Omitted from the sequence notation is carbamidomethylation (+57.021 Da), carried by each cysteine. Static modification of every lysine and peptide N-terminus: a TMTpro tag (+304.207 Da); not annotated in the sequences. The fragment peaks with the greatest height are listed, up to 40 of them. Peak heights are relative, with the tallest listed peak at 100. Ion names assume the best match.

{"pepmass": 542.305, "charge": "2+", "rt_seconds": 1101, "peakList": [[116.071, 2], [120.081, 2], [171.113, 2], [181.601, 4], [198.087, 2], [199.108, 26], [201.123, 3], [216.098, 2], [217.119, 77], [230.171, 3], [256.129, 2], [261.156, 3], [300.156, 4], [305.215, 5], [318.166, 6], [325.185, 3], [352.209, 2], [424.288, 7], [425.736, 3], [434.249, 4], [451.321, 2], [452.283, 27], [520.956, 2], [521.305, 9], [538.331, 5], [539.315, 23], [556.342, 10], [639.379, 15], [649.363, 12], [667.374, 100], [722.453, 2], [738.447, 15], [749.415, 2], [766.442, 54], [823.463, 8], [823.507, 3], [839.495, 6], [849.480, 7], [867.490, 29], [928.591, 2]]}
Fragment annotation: 217.119 (y2), 318.166 (y3), 452.283 (b1), 539.315 (b2), 667.374 (b3), 766.442 (b4), 867.490 (b5), 199.108 (y2-H2O), 300.156 (y3-H2O), 521.305 (b2-H2O), 649.363 (b3-H2O), 749.415 (b4-NH3), 849.480 (b5-H2O), 424.288 (a1), 639.379 (a3), 738.447 (a4), 839.495 (a5), 198.087 (SQ-H2O internal), 201.123 (VT internal), 216.098 (SQ internal), 120.081 (Imm-F), 305.215 (whole tag)
Possible identities:
#1 FSQVTPT (0.98)
Formula: C43[13C]7H79N9[15N]2O15
Calculated monoisotopic mass: 1082.5933 Da
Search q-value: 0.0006
Neutral mass: 1082.595 Da
Residues whose order the peaks leave open: P6-T7

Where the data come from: The sample originates from Mus musculus. Sample conditions: multiplex: pooled TMTpro-16plex channels of mixed experimental conditions. Digestion was done with trypsin. Acquisition: HCD on Orbitrap Eclipse.